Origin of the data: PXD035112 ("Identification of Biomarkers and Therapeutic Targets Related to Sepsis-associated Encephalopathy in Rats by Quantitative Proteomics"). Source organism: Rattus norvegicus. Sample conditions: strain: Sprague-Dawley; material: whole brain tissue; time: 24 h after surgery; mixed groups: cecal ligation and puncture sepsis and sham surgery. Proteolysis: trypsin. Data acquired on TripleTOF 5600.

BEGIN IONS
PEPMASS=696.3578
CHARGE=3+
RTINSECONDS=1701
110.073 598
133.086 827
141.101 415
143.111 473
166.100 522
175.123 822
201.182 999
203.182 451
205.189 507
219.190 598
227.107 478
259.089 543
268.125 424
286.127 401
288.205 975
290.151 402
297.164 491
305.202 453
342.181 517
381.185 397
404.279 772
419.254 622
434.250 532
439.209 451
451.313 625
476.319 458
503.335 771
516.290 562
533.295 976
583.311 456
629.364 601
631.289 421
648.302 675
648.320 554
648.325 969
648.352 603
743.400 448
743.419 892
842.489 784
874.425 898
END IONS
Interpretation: (+304.21)-NNDPELEEVNLNNIR
Posterior probability: 99%
Mods: an iTRAQ 8-plex tag on the N-terminus; Formula: C80[13C]7H143N26[15N]O32; Error: -3.9 ppm; Intensity explained: 32%; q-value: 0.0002; Protein: Tropomodulin-1 (Tmod1, P70567); Protein positions: 192-206; Species: Rattus norvegicus; Observed mass: 2086.052 Da; Order taken from the database: P4-E5, L6-E8, I14-R15
Ion assignments: 288.205 -> y2+ | 419.254 -> b1+ | 516.290 -> y4+ | 533.295 -> b2+ | 629.364 -> y5+ | 631.289 -> b3-NH3+ | 648.325 -> b3+ | 743.419 -> y6+ | 842.489 -> y7+ | 874.425 -> b5+